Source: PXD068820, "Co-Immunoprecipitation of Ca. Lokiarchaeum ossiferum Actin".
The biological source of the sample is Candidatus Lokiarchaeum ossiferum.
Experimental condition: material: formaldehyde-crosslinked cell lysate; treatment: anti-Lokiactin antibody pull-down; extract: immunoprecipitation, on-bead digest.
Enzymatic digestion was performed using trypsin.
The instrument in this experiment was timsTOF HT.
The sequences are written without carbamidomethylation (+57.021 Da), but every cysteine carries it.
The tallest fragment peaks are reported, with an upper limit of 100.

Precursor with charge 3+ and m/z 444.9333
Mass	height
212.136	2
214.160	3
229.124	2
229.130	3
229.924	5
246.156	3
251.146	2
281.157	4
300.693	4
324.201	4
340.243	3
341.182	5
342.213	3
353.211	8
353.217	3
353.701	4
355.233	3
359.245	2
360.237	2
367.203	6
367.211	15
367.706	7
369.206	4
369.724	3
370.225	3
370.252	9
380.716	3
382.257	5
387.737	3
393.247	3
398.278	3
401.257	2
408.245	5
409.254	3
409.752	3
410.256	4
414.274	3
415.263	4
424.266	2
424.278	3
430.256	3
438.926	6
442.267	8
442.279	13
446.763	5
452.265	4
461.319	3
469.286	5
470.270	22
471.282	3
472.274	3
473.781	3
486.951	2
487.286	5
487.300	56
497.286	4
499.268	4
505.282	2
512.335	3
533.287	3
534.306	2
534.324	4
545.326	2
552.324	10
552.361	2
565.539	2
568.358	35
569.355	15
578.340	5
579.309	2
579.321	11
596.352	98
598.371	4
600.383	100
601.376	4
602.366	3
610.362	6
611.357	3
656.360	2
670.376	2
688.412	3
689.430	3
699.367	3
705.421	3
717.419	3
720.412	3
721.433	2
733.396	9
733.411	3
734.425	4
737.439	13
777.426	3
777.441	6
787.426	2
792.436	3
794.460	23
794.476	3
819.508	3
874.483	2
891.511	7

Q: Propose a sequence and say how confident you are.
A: RLATPGHLQIAR
Assignment confidence: confident

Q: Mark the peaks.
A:
246.16	y2
359.25	y3
487.30	y4
600.38	y5
300.69	y5++
737.44	y6
794.46	y7
891.51	y8
442.28	b4
596.35	b6
733.41	b7
367.21	b7++
229.13	y2-NH3
342.21	y3-NH3
469.29	y4-H2O
470.27	y4-NH3
720.41	y6-NH3
777.44	y7-NH3
874.48	y8-NH3
324.20	b3-NH3
424.27	b4-H2O
578.34	b6-H2O
579.32	b6-NH3
568.36	a6
438.93	prec-H2O+++
355.23	internal LQI
533.29	internal PGHLQ

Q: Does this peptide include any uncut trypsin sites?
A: 1, C-terminal to R1.

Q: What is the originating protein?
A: Small ribosomal subunit protein eS4 (rps4e, A0ABY6HV52), residues 12 to 23.

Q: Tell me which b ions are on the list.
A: b4, b6 and b7.